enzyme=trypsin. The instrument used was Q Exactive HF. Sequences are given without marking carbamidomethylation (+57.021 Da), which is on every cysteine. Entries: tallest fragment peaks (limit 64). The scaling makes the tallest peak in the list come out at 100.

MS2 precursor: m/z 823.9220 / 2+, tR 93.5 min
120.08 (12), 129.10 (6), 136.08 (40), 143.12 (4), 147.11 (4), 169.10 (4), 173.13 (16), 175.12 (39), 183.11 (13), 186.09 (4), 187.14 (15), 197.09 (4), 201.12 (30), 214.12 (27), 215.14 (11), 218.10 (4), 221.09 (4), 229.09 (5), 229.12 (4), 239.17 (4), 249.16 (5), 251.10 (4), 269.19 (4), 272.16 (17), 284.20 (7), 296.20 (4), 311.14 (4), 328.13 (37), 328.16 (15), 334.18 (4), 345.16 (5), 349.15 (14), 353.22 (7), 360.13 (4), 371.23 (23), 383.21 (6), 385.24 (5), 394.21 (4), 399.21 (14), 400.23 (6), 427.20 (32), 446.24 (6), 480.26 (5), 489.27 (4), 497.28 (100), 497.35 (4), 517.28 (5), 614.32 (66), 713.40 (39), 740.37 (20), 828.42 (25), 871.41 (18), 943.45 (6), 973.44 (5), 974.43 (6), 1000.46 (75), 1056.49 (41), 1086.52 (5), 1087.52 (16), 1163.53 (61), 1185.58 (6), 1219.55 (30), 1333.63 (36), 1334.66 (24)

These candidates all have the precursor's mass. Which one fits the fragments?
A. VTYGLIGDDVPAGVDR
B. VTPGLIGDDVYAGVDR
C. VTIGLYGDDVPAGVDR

Pick C, VTIGLYGDDVPAGVDR.

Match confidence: almost certain, 99%
Fragment ions: 136.08 [imm Y]; 169.10 [internal PA]; 173.13 [a2]; 175.12 [y1]; 183.11 [b2-H2O]; 187.14 [internal TI-CO]; 201.12 [b2]; 215.14 [internal TI]; 221.09 [internal YG]; 272.16 [internal TIG]; 284.20 [internal IGL]; 296.20 [b3-H2O]; 334.18 [internal GLY]; 353.22 [b4-H2O]; 371.23 [b4]; 385.24 [internal TIGL]; 446.24 [y4]; 517.28 [y5]; 614.32 [y6]; 713.40 [y7]; 828.42 [y8]; 943.45 [y9]; 1000.46 [y10]; 1163.53 [y11]; 1333.63 [y13]